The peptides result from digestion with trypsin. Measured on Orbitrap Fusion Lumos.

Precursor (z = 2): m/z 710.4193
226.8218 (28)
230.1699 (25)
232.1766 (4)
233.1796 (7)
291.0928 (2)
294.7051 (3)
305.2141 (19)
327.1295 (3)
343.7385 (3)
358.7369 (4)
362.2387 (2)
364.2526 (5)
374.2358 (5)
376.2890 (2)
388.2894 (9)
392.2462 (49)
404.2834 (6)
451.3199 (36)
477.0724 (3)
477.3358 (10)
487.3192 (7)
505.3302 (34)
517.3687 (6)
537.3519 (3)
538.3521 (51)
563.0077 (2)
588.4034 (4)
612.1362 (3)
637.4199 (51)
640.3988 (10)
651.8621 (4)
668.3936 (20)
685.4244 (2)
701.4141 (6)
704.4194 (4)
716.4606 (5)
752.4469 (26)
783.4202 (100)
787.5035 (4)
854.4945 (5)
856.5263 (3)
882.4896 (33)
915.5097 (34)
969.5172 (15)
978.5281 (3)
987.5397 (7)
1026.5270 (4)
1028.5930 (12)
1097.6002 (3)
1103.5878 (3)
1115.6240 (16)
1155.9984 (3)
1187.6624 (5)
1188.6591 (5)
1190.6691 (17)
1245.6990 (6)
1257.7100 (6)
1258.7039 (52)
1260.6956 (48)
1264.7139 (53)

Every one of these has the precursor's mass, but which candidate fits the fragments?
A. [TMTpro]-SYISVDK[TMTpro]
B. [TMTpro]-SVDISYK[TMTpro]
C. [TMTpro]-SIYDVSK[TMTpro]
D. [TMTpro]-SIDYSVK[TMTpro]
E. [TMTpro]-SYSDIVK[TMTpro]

Answer: C
How many b and y ions does each candidate match? 7 for A, 5 for B, 12 for C, 8 for D and 4 for E.

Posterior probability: 99%
Peak annotations: {"y1": 451.3199, "y2": 538.3521, "y3": 637.4199, "y4": 752.4469, "y5": 915.5097, "y6": 1028.5930, "b1": 392.2462, "b2": 505.3302, "b3": 668.3936, "b4": 783.4202, "b5": 882.4896, "b6": 969.5172, "b2-H2O": 487.3192, "a1": 364.2526, "a2": 477.3358, "a3": 640.3988, "a5": 854.4945, "parent-H2O 2+": 701.4141, "tag ion": 305.2141}